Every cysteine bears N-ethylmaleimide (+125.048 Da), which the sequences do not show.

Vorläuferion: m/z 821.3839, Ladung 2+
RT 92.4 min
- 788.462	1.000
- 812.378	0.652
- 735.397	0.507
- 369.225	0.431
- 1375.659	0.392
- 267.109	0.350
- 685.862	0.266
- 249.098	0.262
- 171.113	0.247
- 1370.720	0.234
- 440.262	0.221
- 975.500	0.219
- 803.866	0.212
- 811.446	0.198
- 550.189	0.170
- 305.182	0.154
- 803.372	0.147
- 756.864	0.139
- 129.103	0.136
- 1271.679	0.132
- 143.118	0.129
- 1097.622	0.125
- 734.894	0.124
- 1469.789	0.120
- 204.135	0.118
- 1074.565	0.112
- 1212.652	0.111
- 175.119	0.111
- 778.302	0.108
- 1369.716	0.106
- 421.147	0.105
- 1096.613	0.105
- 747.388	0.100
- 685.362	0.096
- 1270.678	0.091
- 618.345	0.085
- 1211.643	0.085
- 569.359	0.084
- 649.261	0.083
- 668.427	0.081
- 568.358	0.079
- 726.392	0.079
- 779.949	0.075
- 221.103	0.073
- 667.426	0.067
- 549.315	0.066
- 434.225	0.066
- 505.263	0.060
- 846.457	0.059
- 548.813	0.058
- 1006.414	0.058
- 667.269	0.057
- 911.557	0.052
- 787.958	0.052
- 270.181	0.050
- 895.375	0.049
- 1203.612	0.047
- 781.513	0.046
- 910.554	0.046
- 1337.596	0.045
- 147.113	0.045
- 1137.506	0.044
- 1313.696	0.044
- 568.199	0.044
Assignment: EHGDEVEVELAETGK
Confidence: 0.99
Formula: C68H108N18O29 | Matched intensity: 40% | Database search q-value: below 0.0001 | Observed mass: 1640.753 Da
Annotated peaks: 129.103 is y1-H2O; 147.113 is y1; 204.135 is y2; 249.098 is b2-H2O; 267.109 is b2; 305.182 is y3; 421.147 is b4-H2O; 434.225 is y4; 505.263 is y5; 550.189 is b5-H2O; 568.199 is b5; 618.345 is y6; 649.261 is b6-H2O; 667.269 is b6; 747.388 is y7; 756.864 is y14++; 778.302 is b7-H2O; 812.378 is p-H2O++; 846.457 is y8; 895.375 is b8; 975.500 is y9; 1006.414 is b9-H2O; 1074.565 is y10; 1137.506 is b10; 1203.612 is y11; 1337.596 is b12; 1375.659 is y13

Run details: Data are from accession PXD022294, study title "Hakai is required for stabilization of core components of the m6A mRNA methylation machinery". Derived from Drosophila melanogaster. Recorded for this sample: strain: S2R+; material: cells; genotype: control knockdown (lacZ dsRNA). Peptides were generated by digestion with trypsin. Fragment spectra were generated by HCD and measured on Q Exactive Plus.